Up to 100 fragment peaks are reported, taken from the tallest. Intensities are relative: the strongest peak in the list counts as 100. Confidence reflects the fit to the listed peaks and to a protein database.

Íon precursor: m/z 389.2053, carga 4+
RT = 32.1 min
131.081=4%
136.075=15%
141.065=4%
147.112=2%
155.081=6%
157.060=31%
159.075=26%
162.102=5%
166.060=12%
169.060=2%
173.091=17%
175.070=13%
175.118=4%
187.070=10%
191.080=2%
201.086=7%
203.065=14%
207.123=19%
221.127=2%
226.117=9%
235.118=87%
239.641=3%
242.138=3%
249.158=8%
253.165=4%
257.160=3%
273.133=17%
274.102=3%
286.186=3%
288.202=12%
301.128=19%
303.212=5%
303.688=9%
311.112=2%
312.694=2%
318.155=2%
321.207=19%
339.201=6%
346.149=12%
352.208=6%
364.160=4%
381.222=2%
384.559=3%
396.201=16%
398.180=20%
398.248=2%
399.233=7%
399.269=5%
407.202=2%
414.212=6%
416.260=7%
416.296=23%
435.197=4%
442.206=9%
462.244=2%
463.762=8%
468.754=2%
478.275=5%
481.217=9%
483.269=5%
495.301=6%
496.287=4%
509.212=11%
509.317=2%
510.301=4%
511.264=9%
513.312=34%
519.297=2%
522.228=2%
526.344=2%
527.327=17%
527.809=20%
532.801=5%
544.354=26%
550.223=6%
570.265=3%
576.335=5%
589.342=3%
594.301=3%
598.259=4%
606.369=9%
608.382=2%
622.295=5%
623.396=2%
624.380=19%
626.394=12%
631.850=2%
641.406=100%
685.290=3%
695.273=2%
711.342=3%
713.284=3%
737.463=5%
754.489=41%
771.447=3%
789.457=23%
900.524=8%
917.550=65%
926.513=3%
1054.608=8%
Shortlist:
  SDAEPHYLPQLRK	very high, 99%
Modifications: none
Calculated mass: 1552.7998 Da
Precursor mass error: -4.9 ppm
Backbone bonds with an ion: 11 of 12
Fragment annotation: imm(Y) (136.075), y1+ (147.112), DA-CO internal (159.075), AE-CO internal (173.091), a2+ (175.070), DA internal (187.070), AE internal (201.086), b2+ (203.065), PH-CO internal (207.123), PQ internal (226.117), PH internal (235.118), HY-CO internal (273.133), b3+ (274.102), y2-NH3+ (286.186), HY internal (301.128), y2+ (303.212), y5-NH3++ (312.694), y5++ (321.207), LPQ internal (339.201), EPH-H2O internal (346.149), y8+++ (352.208), EPH internal (364.160), y9+++ (384.559), PHY internal (398.180), QLR internal (398.248), y3-NH3+ (399.269), HYL internal (414.212), y3+ (416.296), AEPH internal (435.197), PQLR internal (495.301), PHYL internal (511.264), y8-NH3++ (519.297), y4-H2O+ (526.344), y4-NH3+ (527.327), y8++ (527.809), y4+ (544.354), y9++ (576.335), y5-NH3+ (624.380), y10-H2O++ (631.850), y5+ (641.406), y6-NH3+ (737.463), y6+ (754.489), y7-NH3+ (900.524), y7+ (917.550), y8+ (1054.608)

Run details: Protein cleavage by trypsin. Fragment spectra were generated by HCD and measured on Orbitrap Fusion Lumos.